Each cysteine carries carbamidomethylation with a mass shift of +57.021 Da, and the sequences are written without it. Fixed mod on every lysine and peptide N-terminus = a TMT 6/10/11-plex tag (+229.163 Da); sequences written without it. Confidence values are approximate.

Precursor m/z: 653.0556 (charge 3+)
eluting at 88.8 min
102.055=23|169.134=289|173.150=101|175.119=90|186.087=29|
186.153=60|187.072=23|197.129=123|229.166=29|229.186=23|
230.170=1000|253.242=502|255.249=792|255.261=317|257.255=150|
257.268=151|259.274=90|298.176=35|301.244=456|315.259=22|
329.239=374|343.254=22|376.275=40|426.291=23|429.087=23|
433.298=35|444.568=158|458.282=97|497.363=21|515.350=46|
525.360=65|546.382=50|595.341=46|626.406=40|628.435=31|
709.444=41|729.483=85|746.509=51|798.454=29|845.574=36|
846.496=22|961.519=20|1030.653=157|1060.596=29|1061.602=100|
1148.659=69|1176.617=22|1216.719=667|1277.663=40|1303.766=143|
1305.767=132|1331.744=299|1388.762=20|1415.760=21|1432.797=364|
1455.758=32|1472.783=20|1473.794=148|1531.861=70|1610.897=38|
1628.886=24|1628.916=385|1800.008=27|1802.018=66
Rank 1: VPVTN[Deamidated]GEGQVTLKR
Certainty: 0.99
Chemical formula: C80[13C]8H151N21[15N]2O26; Mass error: +2.0 ppm; Intensity explained: 52%; Cleavages seen: 10 of 13; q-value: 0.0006; From protein: Complement C3-like (A0A3Q2EAS2); Position in protein: 298-311
Peak annotations:
intact tag	230.170
y9	1216.719
a1	301.244
y13	1628.916
b1	329.239
y11	1432.797
y10	1331.744
y7	1030.653
y1	175.119
y4-NH3	729.483
y12	1531.861
b3	525.360
y4	746.509
y2-NH3	515.350
b4	626.406
y13-H2O	1610.897
y5	845.574
internal PVT	298.176
y3-NH3	628.435
b6	798.454
b2	426.291
immonium E	102.055
y11-NH3	1415.760
a3	497.363

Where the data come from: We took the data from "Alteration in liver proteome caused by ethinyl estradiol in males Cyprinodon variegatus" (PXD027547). The sample analysed here came from Cyprinodon variegatus. The peptides result from digestion with trypsin. The mass spectrometer used for acquisition was LTQ Orbitrap Elite.